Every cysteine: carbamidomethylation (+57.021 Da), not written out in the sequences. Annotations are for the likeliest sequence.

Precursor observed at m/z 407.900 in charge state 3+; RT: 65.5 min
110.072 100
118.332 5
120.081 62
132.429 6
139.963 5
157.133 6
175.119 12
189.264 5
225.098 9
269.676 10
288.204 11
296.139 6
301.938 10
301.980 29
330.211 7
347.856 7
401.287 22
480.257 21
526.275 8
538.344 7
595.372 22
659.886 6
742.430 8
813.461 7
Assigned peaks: y_1 at 175.119, y_2 at 288.204, y_3 at 401.287, y_4 at 538.344, y_4++ at 269.676, y_5 at 595.372, y_6 at 742.430, y_7 at 813.461, b_2 at 225.098, b_3 at 296.139, b_5 at 480.257, Imm-H at 110.072, Imm-F at 120.081
Best hit: HSALAFGHLLR
Posterior probability: 99%
Modified residues: none; Explained intensity: 76%; Bonds covered: 9 of 10; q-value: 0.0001; Measured neutral mass: 1220.678 Da; Order not shown by the fragments: H1-S2

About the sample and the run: Taxonomy: Arabidopsis thaliana. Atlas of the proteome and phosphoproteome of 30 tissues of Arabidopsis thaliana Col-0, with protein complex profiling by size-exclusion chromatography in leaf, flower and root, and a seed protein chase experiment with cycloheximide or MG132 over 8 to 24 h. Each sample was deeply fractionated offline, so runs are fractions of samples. Sample conditions: strain: Columbia-0; genotype: wild type. Cleavage enzyme: trypsin. Note that the data were acquired on Q Exactive HF with HCD fragmentation.